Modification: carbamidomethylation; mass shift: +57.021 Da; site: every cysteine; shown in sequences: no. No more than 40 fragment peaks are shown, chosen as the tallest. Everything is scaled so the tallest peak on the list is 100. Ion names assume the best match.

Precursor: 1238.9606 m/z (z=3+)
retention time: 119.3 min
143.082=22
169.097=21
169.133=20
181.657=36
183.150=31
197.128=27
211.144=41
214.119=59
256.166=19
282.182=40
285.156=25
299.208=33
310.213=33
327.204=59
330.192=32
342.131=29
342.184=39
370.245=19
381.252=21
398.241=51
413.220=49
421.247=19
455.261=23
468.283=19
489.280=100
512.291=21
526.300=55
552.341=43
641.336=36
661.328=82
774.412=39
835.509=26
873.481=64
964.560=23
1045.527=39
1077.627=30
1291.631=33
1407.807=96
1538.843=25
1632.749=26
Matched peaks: 489.28 -> y4 | 661.33 -> y6 +GD | 774.41 -> y7 +I | 873.48 -> y8 +V | 1045.53 -> y10 +GD | 143.08 -> b2 +AA | 214.12 -> b3 +A | 327.20 -> b4 +L | 398.24 -> b5 +A | 526.30 -> b6 +Q | 835.51 -> b9 +PVI | 1077.63 -> b11 +LE | 1291.63 -> y12-CH4SO | 1632.75 -> y15-CH4SO | 299.21 -> a4 | 370.25 -> a5 | 169.13 -> internal PV-CO | 183.15 -> internal PI-CO | 197.13 -> internal PV | 211.14 -> internal PI | 256.17 -> internal AAL | 310.21 -> internal PVI | 342.13 -> internal PED | 342.18 -> internal PIM | 413.22 -> internal PIMA | 512.29 -> internal PIMAV | 552.34 -> internal PVILE | 641.34 -> internal PIMAVE
Top hit: AAALAQPVILEPIMAVEVTTPEDYM(ox)GDVIGDLNSR, more likely than not / AAALAQPVILEPIM(ox)AVEVTTPEDYMGDVIGDLNSR, less likely
Too few site-determining ions to place the modification firmly.
Protein match: Elongation factor G (fusA, P9WNM7) | Taxon: Mycobacterium tuberculosis | Precursor neutral mass: 3713.860 Da

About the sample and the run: The sample was sourced from Mycobacterium tuberculosis H37Rv. The digest was prepared with trypsin. MS instrument: Orbitrap Eclipse.